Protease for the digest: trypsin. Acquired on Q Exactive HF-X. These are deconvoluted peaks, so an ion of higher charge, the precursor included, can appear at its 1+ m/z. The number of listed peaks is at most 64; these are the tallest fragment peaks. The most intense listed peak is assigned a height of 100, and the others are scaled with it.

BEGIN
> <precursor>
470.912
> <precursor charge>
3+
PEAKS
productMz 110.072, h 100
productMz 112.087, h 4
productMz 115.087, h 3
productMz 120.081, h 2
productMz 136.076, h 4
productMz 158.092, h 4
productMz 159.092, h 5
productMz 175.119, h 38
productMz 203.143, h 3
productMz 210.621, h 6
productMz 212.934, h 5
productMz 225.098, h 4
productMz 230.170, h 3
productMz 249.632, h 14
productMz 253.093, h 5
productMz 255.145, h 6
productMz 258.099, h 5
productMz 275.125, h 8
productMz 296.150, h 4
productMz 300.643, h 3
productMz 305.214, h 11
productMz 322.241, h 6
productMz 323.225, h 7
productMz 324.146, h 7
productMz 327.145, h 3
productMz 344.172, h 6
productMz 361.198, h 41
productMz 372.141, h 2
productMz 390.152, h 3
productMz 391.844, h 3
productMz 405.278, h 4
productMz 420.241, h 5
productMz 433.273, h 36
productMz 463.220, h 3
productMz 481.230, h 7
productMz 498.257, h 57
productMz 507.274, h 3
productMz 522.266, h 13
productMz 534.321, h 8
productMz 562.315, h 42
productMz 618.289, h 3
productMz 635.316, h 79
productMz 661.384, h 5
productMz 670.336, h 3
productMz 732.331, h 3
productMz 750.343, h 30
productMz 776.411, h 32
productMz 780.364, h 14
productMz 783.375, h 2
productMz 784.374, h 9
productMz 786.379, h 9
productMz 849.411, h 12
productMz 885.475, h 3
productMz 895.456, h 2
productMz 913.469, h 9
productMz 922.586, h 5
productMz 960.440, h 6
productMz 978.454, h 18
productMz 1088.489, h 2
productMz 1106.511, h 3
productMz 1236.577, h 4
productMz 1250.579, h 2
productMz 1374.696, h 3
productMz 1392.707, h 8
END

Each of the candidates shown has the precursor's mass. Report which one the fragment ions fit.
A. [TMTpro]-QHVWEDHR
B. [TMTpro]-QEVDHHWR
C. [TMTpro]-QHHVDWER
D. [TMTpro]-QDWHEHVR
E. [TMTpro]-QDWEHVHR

It is B, [TMTpro]-QEVDHHWR. In terms of matched b and y ions, the counts are 4 for A, 13 for B, 4 for C, 4 for D and 4 for E.

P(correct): 0.99
Annotated peaks: 110.072 is Imm-H; 112.087 is Imm-R-NH3; 158.092 is y1-NH3; 159.092 is Imm-W; 175.119 is y1; 225.098 is internal DH-CO; 249.632 is y3 2+; 253.093 is internal DH; 275.125 is internal HH; 296.150 is internal HW-CO; 305.214 is cleaved tag; 324.146 is internal HW; 344.172 is y2-NH3; 361.198 is y2; 390.152 is internal DHH; 405.278 is a1; 433.273 is b1; 481.230 is y3-NH3; 498.257 is y3; 534.321 is a2; 562.315 is b2; 618.289 is y4-NH3; 635.316 is y4; 661.384 is b3; 732.331 is y5-H2O; 750.343 is y5; 776.411 is b4; 849.411 is y6; 885.475 is a5; 895.456 is b5-H2O; 913.469 is b5; 960.440 is y7-H2O; 978.454 is y7